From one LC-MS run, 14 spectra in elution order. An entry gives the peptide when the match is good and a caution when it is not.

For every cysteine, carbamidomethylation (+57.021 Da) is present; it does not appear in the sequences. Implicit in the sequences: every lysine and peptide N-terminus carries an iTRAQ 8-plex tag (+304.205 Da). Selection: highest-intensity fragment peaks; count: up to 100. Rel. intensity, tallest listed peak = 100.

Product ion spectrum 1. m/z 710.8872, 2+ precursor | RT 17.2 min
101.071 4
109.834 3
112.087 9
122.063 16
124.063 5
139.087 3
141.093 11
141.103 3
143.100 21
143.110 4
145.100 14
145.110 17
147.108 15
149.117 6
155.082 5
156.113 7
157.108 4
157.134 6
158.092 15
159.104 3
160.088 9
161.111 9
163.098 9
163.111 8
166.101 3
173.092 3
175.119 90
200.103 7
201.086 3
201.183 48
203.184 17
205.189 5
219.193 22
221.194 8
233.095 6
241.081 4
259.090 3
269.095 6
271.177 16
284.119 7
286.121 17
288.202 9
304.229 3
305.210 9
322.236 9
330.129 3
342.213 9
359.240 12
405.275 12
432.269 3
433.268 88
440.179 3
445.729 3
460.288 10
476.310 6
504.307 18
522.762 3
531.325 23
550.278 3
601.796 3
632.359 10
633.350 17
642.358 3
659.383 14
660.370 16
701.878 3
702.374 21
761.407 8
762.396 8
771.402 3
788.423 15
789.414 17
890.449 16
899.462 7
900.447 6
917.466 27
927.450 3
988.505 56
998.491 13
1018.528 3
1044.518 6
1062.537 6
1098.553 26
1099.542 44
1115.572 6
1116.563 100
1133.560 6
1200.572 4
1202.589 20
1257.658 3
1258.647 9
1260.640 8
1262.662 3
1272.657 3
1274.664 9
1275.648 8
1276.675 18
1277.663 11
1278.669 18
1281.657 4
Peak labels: 175.119 (y1) | 288.202 (y2) | 359.240 (y3) | 460.288 (y4) | 531.325 (y5) | 659.383 (y6) | 788.423 (y7) | 917.466 (y8) | 988.505 (y9) | 433.268 (b1) | 504.307 (b2) | 633.350 (b3) | 762.396 (b4) | 890.449 (b5) | 1062.537 (b7) | 1133.560 (b8) | 157.108 (y1-H2O) | 158.092 (y1-NH3) | 271.177 (y2-NH3) | 342.213 (y3-NH3) | 642.358 (y6-NH3) | 771.402 (y7-NH3) | 899.462 (y8-H2O) | 900.447 (y8-NH3) | 1044.518 (b7-H2O) | 1115.572 (b8-H2O) | 405.275 (a1) | 476.310 (a2) | 701.878 (precursor-H2O++) | 702.374 (precursor-NH3++) | 155.082 (internal AT-H2O) | 173.092 (internal AT) | 200.103 (internal QA) | 201.086 (internal AQ[+0.9840]) | 241.081 (internal Q[+0.9840]E-H2O) | 259.090 (internal Q[+0.9840]E) | 330.129 (internal AQ[+0.9840]E) | 101.071 (Imm-Q) | 112.087 (Imm-R-NH3) | 305.210 (intact tag)
Top hit: QAQ[+0.9840]EQATALR
How sure: 80%
Other candidates: QAQEQ[+0.9840]ATALR, 20%
Protein's organism: Microcystis aeruginosa

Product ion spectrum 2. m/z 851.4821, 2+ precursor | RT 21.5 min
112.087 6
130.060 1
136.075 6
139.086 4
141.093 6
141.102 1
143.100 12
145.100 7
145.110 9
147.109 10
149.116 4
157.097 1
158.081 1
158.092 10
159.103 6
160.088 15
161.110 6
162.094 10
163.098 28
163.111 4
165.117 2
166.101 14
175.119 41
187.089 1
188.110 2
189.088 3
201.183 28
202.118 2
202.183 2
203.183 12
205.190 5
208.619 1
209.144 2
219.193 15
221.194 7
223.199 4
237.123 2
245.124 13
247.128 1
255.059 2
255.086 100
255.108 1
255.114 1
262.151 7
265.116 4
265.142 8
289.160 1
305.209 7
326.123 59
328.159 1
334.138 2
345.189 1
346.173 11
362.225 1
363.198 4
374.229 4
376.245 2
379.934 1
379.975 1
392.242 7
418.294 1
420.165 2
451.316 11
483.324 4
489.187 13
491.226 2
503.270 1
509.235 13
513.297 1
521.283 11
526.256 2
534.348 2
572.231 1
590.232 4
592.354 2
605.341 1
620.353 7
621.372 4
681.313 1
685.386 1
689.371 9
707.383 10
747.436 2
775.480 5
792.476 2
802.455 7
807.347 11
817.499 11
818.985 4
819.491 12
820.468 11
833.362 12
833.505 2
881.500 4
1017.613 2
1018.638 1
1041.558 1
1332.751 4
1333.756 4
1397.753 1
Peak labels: 451.316 (y1) | 685.386 (y3) | 881.500 (y5) | 392.242 (b1) | 521.283 (b2) | 620.353 (b3) | 707.383 (b4) | 820.468 (b5) | 817.499 (y5-CH4SO) | 1017.613 (y7-CH4SO) | 503.270 (b2-H2O) | 689.371 (b4-H2O) | 802.455 (b5-H2O) | 592.354 (a3) | 792.476 (a5) | 818.985 (precursor-CH4SO++) | 305.209 (intact tag) | 819.491 (precursor-CH4SO++ isotope)
Top hit: SEVSIPVSM[+15.9949]K isolated at M+1
How sure: 70%

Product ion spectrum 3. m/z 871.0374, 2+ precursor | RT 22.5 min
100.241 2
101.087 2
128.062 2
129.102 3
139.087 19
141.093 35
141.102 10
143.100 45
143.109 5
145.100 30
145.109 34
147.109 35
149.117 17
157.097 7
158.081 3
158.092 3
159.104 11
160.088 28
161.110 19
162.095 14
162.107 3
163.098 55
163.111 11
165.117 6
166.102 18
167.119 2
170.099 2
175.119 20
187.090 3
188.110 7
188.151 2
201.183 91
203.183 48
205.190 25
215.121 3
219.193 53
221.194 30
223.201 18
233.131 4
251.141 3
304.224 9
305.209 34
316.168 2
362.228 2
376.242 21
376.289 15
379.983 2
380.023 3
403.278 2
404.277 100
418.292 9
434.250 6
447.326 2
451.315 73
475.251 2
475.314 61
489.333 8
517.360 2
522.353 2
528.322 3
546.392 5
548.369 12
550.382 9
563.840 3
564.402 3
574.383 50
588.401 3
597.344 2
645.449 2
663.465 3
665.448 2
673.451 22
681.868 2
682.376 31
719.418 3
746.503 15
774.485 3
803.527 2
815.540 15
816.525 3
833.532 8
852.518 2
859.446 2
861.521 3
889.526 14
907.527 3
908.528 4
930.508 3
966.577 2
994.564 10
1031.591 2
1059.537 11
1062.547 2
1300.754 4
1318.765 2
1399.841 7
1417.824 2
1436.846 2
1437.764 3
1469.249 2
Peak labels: 451.315 (y1) | 550.382 (y2) | 663.465 (y3) | 966.577 (y6) | 404.277 (b1) | 475.314 (b2) | 574.383 (b3) | 673.451 (b4) | 889.526 (b6) | 746.503 (y4-H2O) | 833.532 (y5-H2O) | 1318.765 (y10-H2O) | 376.289 (a1) | 447.326 (a2) | 546.392 (a3) | 861.521 (precursor-H2O++) | 305.209 (intact tag)
Top hit: VAVVTDSTLVK isolated at M+1
How sure: 99%
Chemical formula: C64[13C]14H138N18[15N]2O23

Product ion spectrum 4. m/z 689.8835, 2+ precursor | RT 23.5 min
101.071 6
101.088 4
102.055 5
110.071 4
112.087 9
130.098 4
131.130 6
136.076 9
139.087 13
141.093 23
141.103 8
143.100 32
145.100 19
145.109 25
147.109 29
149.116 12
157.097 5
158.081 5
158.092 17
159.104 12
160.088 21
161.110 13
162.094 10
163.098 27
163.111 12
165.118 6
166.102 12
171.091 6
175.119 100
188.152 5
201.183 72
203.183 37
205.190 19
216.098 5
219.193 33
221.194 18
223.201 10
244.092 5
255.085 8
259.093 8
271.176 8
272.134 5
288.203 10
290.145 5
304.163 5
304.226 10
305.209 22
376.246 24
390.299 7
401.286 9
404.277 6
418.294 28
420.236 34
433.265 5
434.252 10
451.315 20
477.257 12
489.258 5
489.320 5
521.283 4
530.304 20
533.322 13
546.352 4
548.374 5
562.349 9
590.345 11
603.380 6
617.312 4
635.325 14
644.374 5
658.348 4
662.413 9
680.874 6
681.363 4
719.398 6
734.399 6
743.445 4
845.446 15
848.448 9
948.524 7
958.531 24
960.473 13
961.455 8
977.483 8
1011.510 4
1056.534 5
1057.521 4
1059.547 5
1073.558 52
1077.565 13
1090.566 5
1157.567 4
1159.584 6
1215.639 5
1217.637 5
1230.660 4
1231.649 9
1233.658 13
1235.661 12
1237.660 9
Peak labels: 175.119 (y1) | 288.203 (y2) | 401.286 (y3) | 644.374 (y5) | 743.445 (y6) | 958.531 (y8) | 420.236 (b1) | 635.325 (b3) | 734.399 (b4) | 848.448 (b5) | 977.483 (b6) | 1090.566 (b7) | 158.092 (y1-NH3) | 271.176 (y2-NH3) | 489.258 (b2-H2O) | 617.312 (b3-H2O) | 680.874 (precursor-NH3++) | 101.071 (Imm-Q) | 102.055 (Imm-E) | 112.087 (Imm-R-NH3)
Top hit: DSQVNELLR isolated at M+1
How sure: 99%
Chemical formula: C51[13C]7H100N17[15N]O20
Protein's organism: Microcystis aeruginosa

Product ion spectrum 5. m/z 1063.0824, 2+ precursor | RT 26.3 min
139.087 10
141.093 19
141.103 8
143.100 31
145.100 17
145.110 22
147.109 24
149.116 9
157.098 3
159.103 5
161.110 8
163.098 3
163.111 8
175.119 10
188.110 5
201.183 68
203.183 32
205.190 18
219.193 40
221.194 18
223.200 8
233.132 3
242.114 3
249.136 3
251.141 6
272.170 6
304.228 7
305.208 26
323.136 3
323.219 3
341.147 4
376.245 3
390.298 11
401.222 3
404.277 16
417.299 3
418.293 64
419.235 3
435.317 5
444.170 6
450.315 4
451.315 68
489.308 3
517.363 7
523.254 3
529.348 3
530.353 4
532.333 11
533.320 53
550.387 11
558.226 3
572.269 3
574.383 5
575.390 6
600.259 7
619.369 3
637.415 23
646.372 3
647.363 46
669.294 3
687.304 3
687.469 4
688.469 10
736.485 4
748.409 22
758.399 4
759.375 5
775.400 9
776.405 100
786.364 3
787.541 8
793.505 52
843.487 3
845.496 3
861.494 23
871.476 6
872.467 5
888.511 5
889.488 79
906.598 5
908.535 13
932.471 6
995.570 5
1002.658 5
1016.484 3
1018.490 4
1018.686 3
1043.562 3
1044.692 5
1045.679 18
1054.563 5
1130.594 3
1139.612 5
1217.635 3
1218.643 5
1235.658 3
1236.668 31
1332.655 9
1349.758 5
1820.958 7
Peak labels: 451.315 (y1) | 550.387 (y2) | 637.415 (y3) | 736.485 (y4) | 793.505 (y5) | 908.535 (y6) | 995.570 (y7) | 1139.612 (y9) | 1236.668 (y10) | 1349.758 (y11) | 418.293 (b1) | 533.320 (b2) | 647.363 (b3) | 776.405 (b4) | 889.488 (b5) | 1043.562 (b7) | 1130.594 (b8) | 1217.635 (b9) | 1332.655 (b10) | 1218.643 (y10-H2O) | 758.399 (b4-H2O) | 759.375 (b4-NH3) | 871.476 (b5-H2O) | 872.467 (b5-NH3) | 390.298 (a1) | 619.369 (a3) | 748.409 (a4) | 861.494 (a5) | 1054.563 (precursor-NH3++) | 157.098 (internal GV) | 242.114 (internal PGS) | 444.170 (internal PGSSN[+0.9840])
Top hit: LN[+0.9840]NELPGSSN[+0.9840]GVSVK
How sure: 85%
Other candidates: LNN[+0.9840]ELPGSSN[+0.9840]GVSVK, 10%
Chemical formula: C77[13C]14H153N23[15N]2O32
Precursor mass error: -1.0 ppm
Protein's organism: Microcystis aeruginosa

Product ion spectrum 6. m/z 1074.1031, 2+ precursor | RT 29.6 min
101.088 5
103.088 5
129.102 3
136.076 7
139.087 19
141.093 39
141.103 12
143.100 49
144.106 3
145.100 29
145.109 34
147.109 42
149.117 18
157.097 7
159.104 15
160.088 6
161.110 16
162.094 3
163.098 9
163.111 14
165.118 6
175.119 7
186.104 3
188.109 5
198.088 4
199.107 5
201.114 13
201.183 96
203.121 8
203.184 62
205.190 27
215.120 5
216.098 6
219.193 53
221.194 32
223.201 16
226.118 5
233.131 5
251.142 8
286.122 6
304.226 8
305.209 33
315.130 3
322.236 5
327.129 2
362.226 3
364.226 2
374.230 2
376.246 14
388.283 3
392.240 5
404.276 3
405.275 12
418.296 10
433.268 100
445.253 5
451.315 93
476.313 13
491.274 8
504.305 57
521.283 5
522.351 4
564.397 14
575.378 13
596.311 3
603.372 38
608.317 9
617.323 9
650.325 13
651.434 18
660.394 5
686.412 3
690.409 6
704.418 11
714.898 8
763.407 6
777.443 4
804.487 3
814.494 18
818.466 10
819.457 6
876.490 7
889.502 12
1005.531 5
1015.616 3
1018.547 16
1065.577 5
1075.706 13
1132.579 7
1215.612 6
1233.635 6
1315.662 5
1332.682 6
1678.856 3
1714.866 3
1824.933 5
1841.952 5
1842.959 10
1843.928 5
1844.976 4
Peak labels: 451.315 (y1) | 564.397 (y2) | 651.434 (y3) | 814.494 (y4) | 433.268 (b1) | 504.305 (b2) | 603.372 (b3) | 704.418 (b4) | 818.466 (b5) | 889.502 (b6) | 1018.547 (b7) | 1132.579 (b8) | 1233.635 (b9) | 1332.682 (b10) | 763.407 (y11-H2O++) | 686.412 (b4-H2O) | 1215.612 (b9-H2O) | 1315.662 (b10-NH3) | 1678.856 (b13-NH3) | 405.275 (a1) | 476.313 (a2) | 575.378 (a3) | 315.130 (internal NAE) | 136.076 (Imm-Y) | 305.209 (intact tag)
Top hit: QAVTNAENTVYSIK isolated at M+1
How sure: 99%
Chemical formula: C80[13C]14H156N24[15N]2O30
Protein's organism: Microcystis aeruginosa

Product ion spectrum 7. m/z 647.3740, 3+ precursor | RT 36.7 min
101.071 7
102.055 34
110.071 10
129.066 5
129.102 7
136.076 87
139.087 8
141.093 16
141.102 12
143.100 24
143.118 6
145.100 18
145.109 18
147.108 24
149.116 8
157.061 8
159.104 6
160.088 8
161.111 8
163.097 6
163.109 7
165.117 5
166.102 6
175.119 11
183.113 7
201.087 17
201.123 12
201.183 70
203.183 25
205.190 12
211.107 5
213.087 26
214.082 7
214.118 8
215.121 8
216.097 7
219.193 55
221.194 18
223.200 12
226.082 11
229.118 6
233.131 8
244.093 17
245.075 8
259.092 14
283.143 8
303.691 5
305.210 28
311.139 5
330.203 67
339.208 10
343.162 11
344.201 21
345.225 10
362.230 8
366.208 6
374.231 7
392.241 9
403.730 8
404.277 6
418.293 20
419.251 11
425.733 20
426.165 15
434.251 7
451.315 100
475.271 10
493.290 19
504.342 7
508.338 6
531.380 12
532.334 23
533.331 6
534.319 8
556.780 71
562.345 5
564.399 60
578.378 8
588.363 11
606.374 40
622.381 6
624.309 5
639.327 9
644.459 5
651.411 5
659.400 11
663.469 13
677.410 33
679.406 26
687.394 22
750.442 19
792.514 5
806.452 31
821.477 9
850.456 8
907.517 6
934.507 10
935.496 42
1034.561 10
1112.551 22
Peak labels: 451.315 (y1) | 564.399 (y2) | 663.469 (y3) | 792.514 (y4) | 392.241 (b1) | 493.290 (b2) | 606.374 (b3) | 677.410 (b4) | 806.452 (b5) | 935.496 (b6) | 1034.561 (b7) | 588.363 (b3-H2O) | 659.400 (b4-H2O) | 578.378 (a3) | 343.162 (internal Q[+0.9840]VN) | 102.055 (Imm-E) | 305.210 (intact tag)
Top hit: STIAEQ[+0.9840]VNEVLK
How sure: 98%
Chemical formula: C71[13C]14H146N20[15N]2O28
Precursor mass error: -4.4 ppm
Protein's organism: Microcystis aeruginosa

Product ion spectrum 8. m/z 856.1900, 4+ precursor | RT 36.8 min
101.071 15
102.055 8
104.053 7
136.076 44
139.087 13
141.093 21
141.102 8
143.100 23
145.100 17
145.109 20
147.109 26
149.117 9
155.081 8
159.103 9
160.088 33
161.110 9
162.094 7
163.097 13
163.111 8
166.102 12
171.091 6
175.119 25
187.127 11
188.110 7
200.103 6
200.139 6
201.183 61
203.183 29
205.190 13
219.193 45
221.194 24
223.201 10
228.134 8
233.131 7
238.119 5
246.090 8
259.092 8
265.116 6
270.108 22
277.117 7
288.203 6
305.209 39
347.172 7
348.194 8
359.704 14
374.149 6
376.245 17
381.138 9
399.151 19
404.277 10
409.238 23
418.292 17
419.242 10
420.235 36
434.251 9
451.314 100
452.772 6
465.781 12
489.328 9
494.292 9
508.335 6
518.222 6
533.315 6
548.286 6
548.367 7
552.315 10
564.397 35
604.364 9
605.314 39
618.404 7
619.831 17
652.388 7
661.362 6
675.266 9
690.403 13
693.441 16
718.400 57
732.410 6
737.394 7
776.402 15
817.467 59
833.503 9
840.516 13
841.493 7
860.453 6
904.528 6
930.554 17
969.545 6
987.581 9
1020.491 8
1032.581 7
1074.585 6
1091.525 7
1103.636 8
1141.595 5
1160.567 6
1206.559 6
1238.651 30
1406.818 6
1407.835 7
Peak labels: 451.314 (y1) | 564.397 (y2) | 693.441 (y3) | 840.516 (y4) | 969.545 (y5) | 1141.595 (y7) | 1238.651 (y8) | 619.831 (y8++) | 420.235 (b1) | 605.314 (b3) | 718.400 (b4) | 817.467 (b5) | 930.554 (b6) | 987.581 (b7) | 1074.585 (b8) | 690.403 (a4) | 270.108 (internal PGD) | 374.149 (internal QMN) | 399.151 (internal PGDE) | 101.071 (Imm-Q) | 102.055 (Imm-E) | 104.053 (Imm-M) | 136.076 (Imm-Y) | 305.209 (intact tag)
Top hit: N[+0.9840]GQIVIGSTYTEQMNLQPGDEFEIK isolated at M+1
How sure: 85%
Chemical formula: C136[13C]14H238N36[15N]2O50S
Protein's organism: Microcystis aeruginosa

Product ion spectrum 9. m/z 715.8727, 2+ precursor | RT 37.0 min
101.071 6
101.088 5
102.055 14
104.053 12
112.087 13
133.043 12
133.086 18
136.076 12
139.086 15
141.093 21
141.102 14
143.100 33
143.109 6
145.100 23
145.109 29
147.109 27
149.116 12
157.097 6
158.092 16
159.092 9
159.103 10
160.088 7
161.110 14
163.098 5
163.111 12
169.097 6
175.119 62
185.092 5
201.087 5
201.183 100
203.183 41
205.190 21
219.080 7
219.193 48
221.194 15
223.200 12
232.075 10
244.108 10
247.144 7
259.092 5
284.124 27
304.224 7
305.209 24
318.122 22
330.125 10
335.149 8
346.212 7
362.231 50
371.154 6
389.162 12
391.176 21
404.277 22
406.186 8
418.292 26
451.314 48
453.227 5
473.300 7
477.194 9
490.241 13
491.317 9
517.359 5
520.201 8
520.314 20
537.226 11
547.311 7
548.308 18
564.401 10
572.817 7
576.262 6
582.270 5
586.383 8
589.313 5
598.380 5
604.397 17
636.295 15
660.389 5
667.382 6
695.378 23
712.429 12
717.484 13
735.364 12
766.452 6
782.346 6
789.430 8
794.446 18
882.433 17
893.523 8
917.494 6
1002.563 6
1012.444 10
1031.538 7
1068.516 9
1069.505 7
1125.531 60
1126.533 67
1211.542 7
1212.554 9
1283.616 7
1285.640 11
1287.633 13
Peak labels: 175.119 (y1) | 335.149 (y2) | 406.186 (y3) | 537.226 (y4) | 636.295 (y5) | 735.364 (y6) | 882.433 (y7) | 1068.516 (y8) | 362.231 (b1) | 548.308 (b2) | 695.378 (b3) | 794.446 (b4) | 893.523 (b5) | 158.092 (y1-NH3) | 318.122 (y2-NH3) | 389.162 (y3-NH3) | 520.201 (y4-NH3) | 520.314 (a2) | 667.382 (a3) | 766.452 (a4) | 346.212 (internal FVV) | 104.053 (Imm-M) | 112.087 (Imm-R-NH3) | 133.043 (Imm-C(cam)) | 159.092 (Imm-W)
Top hit: GWFVVMACR isolated at M+1
How sure: 99%
Chemical formula: C58[13C]7H100N17[15N]O14S2
Protein's organism: Microcystis aeruginosa

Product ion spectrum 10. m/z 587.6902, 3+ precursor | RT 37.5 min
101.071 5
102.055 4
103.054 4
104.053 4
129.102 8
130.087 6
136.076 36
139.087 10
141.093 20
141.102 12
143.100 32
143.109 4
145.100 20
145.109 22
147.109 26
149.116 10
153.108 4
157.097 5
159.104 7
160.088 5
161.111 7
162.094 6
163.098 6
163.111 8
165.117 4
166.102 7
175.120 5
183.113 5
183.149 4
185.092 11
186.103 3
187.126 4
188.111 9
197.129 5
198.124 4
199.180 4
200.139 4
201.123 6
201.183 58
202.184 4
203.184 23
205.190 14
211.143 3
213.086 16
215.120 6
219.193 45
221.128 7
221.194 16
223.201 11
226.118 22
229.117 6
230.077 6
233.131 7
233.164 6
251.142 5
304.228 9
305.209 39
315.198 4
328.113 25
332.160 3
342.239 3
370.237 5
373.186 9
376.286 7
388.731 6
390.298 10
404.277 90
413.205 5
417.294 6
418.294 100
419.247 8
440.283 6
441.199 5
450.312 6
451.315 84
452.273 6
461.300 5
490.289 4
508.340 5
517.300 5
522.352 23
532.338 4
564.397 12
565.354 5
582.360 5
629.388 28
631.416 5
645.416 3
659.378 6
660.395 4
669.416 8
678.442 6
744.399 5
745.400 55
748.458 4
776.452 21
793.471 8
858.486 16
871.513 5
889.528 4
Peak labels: 451.315 (y1) | 522.352 (y2) | 669.416 (y3) | 871.513 (y5) | 404.277 (b1) | 629.388 (b3) | 776.452 (b4) | 889.528 (b5) | 376.286 (a1) | 748.458 (a4) | 373.186 (internal PQF) | 101.071 (Imm-Q) | 305.209 (intact tag)
Top hit: VPQFITTFAK isolated at M+1
How sure: 99%
Chemical formula: C70[13C]14H134N18[15N]2O20
Protein's organism: Microcystis aeruginosa

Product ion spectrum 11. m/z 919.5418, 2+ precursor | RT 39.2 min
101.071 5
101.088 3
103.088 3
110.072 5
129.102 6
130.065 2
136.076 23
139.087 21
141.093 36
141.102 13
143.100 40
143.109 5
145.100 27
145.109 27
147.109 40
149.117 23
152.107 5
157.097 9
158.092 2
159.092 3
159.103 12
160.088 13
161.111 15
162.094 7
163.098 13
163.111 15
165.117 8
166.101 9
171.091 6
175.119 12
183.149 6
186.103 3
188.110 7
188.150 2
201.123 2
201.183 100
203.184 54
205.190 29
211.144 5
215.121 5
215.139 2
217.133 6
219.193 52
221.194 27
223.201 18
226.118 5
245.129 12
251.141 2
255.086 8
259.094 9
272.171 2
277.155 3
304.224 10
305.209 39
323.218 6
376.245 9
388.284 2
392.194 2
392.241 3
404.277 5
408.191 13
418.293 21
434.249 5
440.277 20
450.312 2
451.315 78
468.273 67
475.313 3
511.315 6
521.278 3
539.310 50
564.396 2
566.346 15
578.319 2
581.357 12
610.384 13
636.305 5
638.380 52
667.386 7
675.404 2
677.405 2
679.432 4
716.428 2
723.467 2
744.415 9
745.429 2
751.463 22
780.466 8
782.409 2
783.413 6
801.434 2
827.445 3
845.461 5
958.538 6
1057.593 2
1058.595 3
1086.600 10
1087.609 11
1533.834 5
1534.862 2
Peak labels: 451.315 (y1) | 566.346 (y2) | 679.432 (y3) | 1086.600 (y6) | 468.273 (b1) | 539.310 (b2) | 638.380 (b3) | 751.463 (b4) | 440.277 (a1) | 511.315 (a2) | 610.384 (a3) | 723.467 (a4) | 408.191 (internal PFY) | 136.076 (Imm-Y) | 305.209 (intact tag) | 1087.609 (y6 isotope)
Top hit: YAVIPFYIDK isolated at M+1
How sure: 99%
Chemical formula: C76[13C]14H137N17[15N]2O21
Protein's organism: Microcystis aeruginosa

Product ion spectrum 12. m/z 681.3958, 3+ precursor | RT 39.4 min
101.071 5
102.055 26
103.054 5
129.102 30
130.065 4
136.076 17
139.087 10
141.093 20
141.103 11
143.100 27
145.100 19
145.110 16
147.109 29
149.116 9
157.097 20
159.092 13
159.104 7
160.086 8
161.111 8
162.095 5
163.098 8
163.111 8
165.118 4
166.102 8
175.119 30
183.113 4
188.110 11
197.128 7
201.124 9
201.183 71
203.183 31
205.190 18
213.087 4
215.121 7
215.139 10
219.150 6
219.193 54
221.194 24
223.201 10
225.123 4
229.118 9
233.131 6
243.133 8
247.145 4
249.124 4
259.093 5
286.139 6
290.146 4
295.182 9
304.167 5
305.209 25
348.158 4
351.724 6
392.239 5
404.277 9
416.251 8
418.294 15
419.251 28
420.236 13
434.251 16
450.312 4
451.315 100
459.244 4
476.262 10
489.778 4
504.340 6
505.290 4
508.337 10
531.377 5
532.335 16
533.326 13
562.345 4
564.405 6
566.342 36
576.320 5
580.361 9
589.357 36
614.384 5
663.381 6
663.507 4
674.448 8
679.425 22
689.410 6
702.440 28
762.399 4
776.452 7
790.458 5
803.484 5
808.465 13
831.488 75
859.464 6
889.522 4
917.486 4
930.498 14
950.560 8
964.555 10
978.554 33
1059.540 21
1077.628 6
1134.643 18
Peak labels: 451.315 (y1) | 566.342 (y2) | 679.425 (y3) | 808.465 (y4) | 964.555 (y6) | 419.251 (b1) | 532.335 (b2) | 589.357 (b3) | 702.440 (b4) | 831.488 (b5) | 978.554 (b6) | 1077.628 (b7) | 1134.643 (b8) | 790.458 (y4-H2O) | 889.522 (y5-H2O) | 504.340 (a2) | 674.448 (a4) | 803.484 (a5) | 950.560 (a6) | 286.139 (internal GVE) | 102.055 (Imm-E) | 305.209 (intact tag)
Top hit: NLGLEFVGVELDK isolated at M+1
How sure: 99%
Chemical formula: C79[13C]14H153N21[15N]2O27
Protein's organism: Microcystis aeruginosa

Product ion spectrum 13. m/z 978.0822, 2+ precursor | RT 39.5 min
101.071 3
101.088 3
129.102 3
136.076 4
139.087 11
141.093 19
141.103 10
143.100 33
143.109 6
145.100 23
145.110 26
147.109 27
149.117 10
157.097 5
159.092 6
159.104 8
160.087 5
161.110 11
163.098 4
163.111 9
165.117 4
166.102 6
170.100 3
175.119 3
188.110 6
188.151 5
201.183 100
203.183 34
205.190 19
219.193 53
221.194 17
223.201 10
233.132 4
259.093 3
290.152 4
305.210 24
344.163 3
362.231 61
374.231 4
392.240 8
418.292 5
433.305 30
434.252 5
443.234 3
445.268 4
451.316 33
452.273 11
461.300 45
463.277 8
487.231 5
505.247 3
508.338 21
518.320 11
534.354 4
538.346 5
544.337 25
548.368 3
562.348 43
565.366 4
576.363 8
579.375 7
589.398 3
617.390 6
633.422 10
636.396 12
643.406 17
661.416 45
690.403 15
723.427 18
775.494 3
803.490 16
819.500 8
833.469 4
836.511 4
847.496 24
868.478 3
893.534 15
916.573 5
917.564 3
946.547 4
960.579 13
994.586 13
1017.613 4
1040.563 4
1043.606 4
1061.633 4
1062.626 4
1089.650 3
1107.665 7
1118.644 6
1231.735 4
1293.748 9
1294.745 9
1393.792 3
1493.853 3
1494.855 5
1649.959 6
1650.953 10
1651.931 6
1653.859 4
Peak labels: 451.316 (y1) | 508.338 (y2) | 579.375 (y3) | 636.396 (y4) | 723.427 (y5) | 836.511 (y6) | 893.534 (y7) | 994.586 (y8) | 1107.665 (y9) | 1293.748 (y10) | 1493.853 (y12) | 362.231 (b1) | 461.300 (b2) | 562.348 (b3) | 661.416 (b4) | 847.496 (b5) | 960.579 (b6) | 1061.633 (b7) | 1118.644 (b8) | 1231.735 (b9) | 1089.650 (y9-H2O) | 544.337 (b3-H2O) | 643.406 (b4-H2O) | 1043.606 (b7-H2O) | 433.305 (a2) | 534.354 (a3) | 633.422 (a4) | 819.500 (a5) | 159.092 (Imm-W) | 305.210 (intact tag) | 1294.745 (y10 isotope) | 1494.855 (y12 isotope)
Top hit: GVTVWLTGLSGAGK isolated at M+1
How sure: 99%
Chemical formula: C75[13C]14H148N22[15N]2O24
Protein's organism: Microcystis aeruginosa

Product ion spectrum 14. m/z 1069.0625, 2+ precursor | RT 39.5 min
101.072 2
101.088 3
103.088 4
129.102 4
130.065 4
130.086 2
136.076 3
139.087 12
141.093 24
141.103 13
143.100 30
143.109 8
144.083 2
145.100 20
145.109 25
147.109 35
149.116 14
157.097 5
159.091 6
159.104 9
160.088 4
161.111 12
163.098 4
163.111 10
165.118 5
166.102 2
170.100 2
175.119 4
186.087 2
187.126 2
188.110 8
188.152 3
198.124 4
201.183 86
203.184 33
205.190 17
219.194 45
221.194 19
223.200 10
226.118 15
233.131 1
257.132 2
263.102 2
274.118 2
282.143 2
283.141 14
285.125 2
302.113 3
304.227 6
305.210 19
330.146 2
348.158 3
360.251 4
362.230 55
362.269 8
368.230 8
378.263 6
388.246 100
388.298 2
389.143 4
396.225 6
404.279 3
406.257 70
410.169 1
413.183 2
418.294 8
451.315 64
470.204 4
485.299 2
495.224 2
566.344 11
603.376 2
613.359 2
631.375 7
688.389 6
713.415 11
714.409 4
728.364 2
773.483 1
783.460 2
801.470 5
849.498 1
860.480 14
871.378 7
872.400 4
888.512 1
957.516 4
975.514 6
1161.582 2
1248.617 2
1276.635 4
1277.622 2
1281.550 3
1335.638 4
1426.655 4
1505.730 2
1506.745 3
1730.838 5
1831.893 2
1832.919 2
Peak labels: 451.315 (y1) | 566.344 (y2) | 713.415 (y3) | 860.480 (y4) | 975.514 (y5) | 1161.582 (y6) | 1248.617 (y7) | 1335.638 (y8) | 1505.730 (y10) | 1730.838 (y12) | 406.257 (b1) | 631.375 (b3) | 688.389 (b4) | 801.470 (b5) | 888.512 (b6) | 1276.635 (b9) | 485.299 (b2-H2O) | 613.359 (b3-H2O) | 783.460 (b5-H2O) | 957.516 (b7-H2O) | 378.263 (a1) | 603.376 (a3) | 773.483 (a5) | 283.141 (internal PQG) | 389.143 (internal SWD) | 410.169 (internal DFF) | 101.072 (Imm-Q) | 159.091 (Imm-W) | 305.210 (intact tag) | 1506.745 (y10 isotope)
Top hit: TPQGLSSWDFFDK isolated at M+1
How sure: 99%
Chemical formula: C85[13C]14H146N22[15N]2O28
Protein's organism: Microcystis aeruginosa

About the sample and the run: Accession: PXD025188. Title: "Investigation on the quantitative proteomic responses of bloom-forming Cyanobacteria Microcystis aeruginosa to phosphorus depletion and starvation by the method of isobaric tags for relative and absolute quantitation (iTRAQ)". Species: Microcystis aeruginosa. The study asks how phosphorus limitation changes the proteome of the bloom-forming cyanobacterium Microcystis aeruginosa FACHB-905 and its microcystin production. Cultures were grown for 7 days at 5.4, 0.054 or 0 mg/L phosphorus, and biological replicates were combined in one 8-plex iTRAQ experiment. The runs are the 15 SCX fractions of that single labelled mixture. Recorded for this sample: strain: FACHB-905; material: cells; medium: BG-11 with varied phosphorus; time: 7 days; mixed conditions: phosphorus 5.4 mg/L (2 replicates), 0.054 mg/L (3 replicates), 0 mg/L (3 replicates); fraction: SCX fraction 5. Protease used: trypsin. Which instrument and fragmentation? Q Exactive HF and HCD.